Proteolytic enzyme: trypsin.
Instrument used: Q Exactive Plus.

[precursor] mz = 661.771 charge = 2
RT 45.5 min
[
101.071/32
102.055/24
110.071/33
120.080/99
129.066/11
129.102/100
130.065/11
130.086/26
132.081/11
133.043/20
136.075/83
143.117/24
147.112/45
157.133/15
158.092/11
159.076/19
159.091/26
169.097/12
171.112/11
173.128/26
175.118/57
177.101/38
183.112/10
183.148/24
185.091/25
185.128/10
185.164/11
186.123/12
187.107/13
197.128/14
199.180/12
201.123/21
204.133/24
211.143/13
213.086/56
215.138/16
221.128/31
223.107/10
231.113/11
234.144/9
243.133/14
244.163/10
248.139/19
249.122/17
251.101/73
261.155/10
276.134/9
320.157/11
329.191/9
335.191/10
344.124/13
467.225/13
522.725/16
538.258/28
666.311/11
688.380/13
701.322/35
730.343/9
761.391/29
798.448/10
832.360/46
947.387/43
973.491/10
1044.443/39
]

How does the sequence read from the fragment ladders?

Precursor m/z 661.771, charge 2+, neutral mass 1321.527 Da.

Start at 19.018 (water plus a proton) and follow the y series from the C-terminus:
y1 175.118: +156.100 = R
y3 467.225: +292.107 = a gap that fits E + Y (order open)
y4 538.258: +71.033 = A
y5 701.322: +163.064 = Y
y6 832.360: +131.038 = M
y7 947.387: +115.027 = D
y8 1044.443: +97.056 = P
Taking the last y ion from MH+ leaves 278.09 = a gap that fits D + Y, or F + M, or M + M(+15.99) (order open)

Sequence with mass gaps: [278.09]PDMYA[292.107]R.

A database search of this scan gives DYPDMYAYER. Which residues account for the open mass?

278.09: DY, 278.090 by calculation
292.107: YE, 292.106 by calculation
Total: 1321.529 Da calculated, 1321.527 Da from the precursor.

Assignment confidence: high
Fragment assignments:
mz,ion
102.055,Imm-E
136.075,Imm-Y
158.092,y1-NH3
175.118,y1
251.101,a2
344.124,internal PDM
467.225,y3
522.725,y8++
538.258,y4
701.322,y5
832.360,y6
947.387,y7
1044.443,y8